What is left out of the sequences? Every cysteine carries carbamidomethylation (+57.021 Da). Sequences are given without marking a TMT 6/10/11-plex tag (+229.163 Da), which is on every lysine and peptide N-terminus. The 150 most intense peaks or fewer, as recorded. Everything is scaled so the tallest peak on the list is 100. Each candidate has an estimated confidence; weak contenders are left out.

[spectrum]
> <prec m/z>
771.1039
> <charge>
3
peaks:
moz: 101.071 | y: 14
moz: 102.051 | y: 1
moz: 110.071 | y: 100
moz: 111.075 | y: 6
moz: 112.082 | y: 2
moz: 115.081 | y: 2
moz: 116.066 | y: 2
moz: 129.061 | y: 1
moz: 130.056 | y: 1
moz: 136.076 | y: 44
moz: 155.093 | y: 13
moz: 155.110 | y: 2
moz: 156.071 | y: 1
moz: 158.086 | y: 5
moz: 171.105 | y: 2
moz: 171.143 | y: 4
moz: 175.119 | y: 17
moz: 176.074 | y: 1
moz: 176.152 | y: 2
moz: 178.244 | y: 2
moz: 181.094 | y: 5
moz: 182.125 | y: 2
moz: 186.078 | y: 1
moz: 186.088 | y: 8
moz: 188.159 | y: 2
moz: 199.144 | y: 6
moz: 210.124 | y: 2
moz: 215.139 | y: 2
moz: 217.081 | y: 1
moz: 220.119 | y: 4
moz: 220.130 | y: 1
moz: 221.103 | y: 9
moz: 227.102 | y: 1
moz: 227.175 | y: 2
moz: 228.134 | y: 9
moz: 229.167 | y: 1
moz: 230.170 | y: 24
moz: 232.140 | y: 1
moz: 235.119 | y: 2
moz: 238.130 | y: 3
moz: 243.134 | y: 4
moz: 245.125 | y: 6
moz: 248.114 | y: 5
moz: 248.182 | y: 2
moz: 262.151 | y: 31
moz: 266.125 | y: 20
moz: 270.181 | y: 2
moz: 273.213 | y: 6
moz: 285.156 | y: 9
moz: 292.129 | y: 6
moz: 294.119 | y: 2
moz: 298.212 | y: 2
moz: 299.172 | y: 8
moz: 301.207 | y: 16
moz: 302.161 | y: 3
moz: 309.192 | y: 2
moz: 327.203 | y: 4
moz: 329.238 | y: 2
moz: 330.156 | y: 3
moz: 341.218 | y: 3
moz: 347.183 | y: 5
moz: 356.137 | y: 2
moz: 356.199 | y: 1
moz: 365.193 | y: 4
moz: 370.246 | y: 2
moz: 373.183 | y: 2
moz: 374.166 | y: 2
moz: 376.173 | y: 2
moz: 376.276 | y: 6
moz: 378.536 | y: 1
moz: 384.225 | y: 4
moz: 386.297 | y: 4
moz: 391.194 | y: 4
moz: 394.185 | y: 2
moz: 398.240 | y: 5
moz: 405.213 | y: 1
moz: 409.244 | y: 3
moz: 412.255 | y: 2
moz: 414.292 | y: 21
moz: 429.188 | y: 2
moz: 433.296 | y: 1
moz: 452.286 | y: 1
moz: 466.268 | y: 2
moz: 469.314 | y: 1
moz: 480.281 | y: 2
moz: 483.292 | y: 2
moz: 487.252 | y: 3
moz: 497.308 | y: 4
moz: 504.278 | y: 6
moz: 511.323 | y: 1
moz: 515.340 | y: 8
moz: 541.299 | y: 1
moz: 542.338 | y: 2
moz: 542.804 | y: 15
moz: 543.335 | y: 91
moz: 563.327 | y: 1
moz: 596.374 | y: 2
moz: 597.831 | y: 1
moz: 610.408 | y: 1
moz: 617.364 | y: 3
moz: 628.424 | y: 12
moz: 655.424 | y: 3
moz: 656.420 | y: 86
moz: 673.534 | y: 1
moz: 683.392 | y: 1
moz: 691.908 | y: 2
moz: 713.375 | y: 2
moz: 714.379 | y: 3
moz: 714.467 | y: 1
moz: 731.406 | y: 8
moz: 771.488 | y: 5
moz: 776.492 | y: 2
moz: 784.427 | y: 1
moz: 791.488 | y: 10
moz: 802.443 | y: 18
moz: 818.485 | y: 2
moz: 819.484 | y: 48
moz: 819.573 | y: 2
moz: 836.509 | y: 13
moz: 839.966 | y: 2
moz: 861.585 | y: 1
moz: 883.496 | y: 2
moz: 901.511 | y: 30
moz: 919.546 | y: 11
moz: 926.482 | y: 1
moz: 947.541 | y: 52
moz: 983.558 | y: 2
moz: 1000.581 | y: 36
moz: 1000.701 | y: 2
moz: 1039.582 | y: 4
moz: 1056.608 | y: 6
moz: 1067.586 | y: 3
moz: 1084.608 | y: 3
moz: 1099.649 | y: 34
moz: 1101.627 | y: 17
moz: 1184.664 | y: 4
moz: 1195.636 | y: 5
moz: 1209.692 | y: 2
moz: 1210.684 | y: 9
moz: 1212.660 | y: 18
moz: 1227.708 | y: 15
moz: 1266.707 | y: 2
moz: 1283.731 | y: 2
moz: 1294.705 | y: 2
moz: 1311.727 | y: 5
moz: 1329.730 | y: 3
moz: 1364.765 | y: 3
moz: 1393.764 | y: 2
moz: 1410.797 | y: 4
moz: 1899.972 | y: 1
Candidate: ALEIYQHQVVVANILESR [firm]
Modifications: only the fixed ones | Molecular formula: C101[13C]4H172N27[15N]O30 | Source protein: Phosphopantothenate--cysteine ligase (PPCS, Q9HAB8) | Residues: 246-263 | Measured neutral mass: 2310.290 Da | Residues the ladder does not order: none
Fragment ions: Q immonium 101.071, H immonium 110.071, H immonium 13C 111.075, Y immonium 136.076, y1 175.119, internal-AN 186.088, internal-VV 199.144, internal-LE-CO 215.139, internal-ES 217.081, internal-IL 227.175, internal-QV 228.134, cleaved tag 230.170, internal-QH-CO 238.130, internal-LE 243.134, y2-NH3 245.125, y2 262.151, internal-QH 266.125, internal-VVA 270.181, a1 273.213, internal-VAN 285.156, internal-YQ 292.129, internal-VVV 298.212, internal-ANI 299.172, b1 301.207, internal-QVV 327.203, internal-NIL 341.218, internal-HQV 365.193, y3-H2O 373.183, y3-NH3 374.166, internal-VVAN 384.225, a2 386.297, y3 391.194, internal-QHQ 394.185, internal-VANI 398.240, internal-IYQ 405.213, internal-ANIL 412.255, b2 414.292, internal-YQH 429.188, y4-NH3 487.252, y4 504.278, a3 515.340, b7^2 542.804, b3 543.335, b8-H2O^2 597.831, y5 617.364, a4 628.424, b4 656.420, y6-NH3 714.379, y6 731.406, y7-H2O 784.427, a5 791.488, y7 802.443, b5 819.484, y8-H2O 883.496, y8 901.511, a6 919.546, b6 947.541, y9-NH3 983.558, y9 1000.581, a7 1056.608, b7 1084.608, y10 1099.649, a8 1184.664, b8-NH3 1195.636, y11-H2O 1209.692, y11-NH3 1210.684, b8 1212.660, y11 1227.708, a9 1283.731, b9-NH3 1294.705, b9 1311.727, y12 1364.765, b10-NH3 1393.764, b10 1410.797

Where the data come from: Sample species: Homo sapiens. Experimental condition: material: secretome (cell culture supernatant). Peptides were generated by digestion with trypsin. Recorded on Q Exactive.